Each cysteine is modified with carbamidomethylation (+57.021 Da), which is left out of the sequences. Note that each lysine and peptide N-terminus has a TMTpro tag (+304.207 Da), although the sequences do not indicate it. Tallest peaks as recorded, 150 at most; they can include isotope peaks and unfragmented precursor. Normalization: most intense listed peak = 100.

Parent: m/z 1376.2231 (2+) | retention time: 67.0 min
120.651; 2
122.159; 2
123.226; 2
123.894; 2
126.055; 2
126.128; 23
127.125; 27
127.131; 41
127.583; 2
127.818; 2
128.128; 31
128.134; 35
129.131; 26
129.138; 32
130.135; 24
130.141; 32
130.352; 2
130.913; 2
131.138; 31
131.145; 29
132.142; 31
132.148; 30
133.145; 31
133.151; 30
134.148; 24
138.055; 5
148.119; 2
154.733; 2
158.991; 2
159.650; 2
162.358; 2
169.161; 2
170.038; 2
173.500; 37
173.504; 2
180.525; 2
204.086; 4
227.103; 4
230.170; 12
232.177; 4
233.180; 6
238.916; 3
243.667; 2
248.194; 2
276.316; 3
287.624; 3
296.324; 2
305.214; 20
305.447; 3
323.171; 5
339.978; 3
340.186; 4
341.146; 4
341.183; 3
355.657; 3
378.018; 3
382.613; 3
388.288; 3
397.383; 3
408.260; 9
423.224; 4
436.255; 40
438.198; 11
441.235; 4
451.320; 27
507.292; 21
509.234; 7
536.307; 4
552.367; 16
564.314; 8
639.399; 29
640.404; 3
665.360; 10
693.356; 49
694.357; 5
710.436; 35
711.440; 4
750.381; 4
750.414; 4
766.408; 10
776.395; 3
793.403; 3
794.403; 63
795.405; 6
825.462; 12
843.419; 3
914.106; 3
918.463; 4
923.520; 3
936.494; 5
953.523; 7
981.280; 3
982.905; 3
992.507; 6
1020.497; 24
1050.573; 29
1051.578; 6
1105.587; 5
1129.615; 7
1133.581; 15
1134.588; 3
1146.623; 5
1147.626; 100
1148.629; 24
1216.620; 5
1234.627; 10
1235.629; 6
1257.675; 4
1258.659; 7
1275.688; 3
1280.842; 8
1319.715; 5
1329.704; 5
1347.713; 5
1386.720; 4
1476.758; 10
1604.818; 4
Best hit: MAGETPELTLEQPPQDASTK
Match confidence: near certain
Lower-ranked matches: n/a
Modified residues: only the fixed ones
Calculated mass: 2750.4294 Da
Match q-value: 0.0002
Precursor neutral mass: 2750.432 Da
Ions assigned:
126.128,reporter ion
127.125,reporter ion
127.131,reporter ion
128.128,reporter ion
128.134,reporter ion
129.131,reporter ion
129.138,reporter ion
130.135,reporter ion
130.141,reporter ion
131.138,reporter ion
131.145,reporter ion
132.142,reporter ion
132.148,reporter ion
133.145,reporter ion
133.151,reporter ion
134.148,reporter ion
227.103,int. PE
305.214,intact tag
323.171,int. QPP
340.186,int. PEL
341.146,int. PQD
408.260,a1
436.255,b1
438.198,int. PPQD
441.235,int. TPEL
451.320,y1
507.292,b2
509.234,int. PPQDA
552.367,y2
564.314,b3
639.399,y3
640.404,y3 isotope
665.360,a4
693.356,b4
694.357,b4 isotope
710.436,y4
711.440,y4 isotope
766.408,a5
776.395,b5-H2O
794.403,b5
795.405,b5 isotope
825.462,y5
936.494,y6-NH3
953.523,y6
992.507,a7
1020.497,b7
1050.573,y7
1051.578,y7 isotope
1105.587,a8
1129.615,y8-H2O
1133.581,b8
1134.588,b8 isotope
1147.626,y8
1148.629,y8 isotope
1216.620,b9-H2O
1234.627,b9
1235.629,b9 isotope
1257.675,y9-H2O
1258.659,y9-NH3
1275.688,y9
1319.715,a10
1329.704,b10-H2O
1347.713,b10
1386.720,y10-H2O
1476.758,b11
1604.818,b12

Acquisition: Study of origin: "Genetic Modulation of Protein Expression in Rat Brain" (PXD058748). Sample from Rattus norvegicus. Sample details: material: whole brain. Protease used: trypsin. The instrument was Orbitrap Fusion, and the fragmentation method was HCD.